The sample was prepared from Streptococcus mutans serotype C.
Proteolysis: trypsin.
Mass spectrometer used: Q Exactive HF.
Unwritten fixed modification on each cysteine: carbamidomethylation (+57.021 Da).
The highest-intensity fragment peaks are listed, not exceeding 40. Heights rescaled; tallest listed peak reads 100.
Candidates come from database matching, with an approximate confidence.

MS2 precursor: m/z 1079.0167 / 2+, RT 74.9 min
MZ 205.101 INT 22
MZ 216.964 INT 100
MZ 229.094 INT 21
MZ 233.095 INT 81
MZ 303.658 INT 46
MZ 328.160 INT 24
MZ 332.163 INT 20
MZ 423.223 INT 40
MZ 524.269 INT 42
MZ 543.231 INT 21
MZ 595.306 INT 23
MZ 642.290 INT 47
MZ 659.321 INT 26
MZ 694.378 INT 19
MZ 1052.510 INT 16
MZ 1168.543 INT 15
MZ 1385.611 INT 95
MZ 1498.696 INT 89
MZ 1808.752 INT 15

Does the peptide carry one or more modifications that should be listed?
No, none to report.

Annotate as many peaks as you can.
205.10 (a2); 229.09 (int(NN)); 233.10 (b2); 328.16 (int(VNN)); 332.16 (b3); 423.22 (y3); 524.27 (y4); 543.23 (b5-NH3); 595.31 (y5); 642.29 (b6-NH3); 659.32 (b6); 694.38 (y6); 1052.51 (y9); 1385.61 (y12); 1498.70 (y13)

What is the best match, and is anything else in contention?
TMVNNVISMDKDDVATFEK
P(correct): 0.99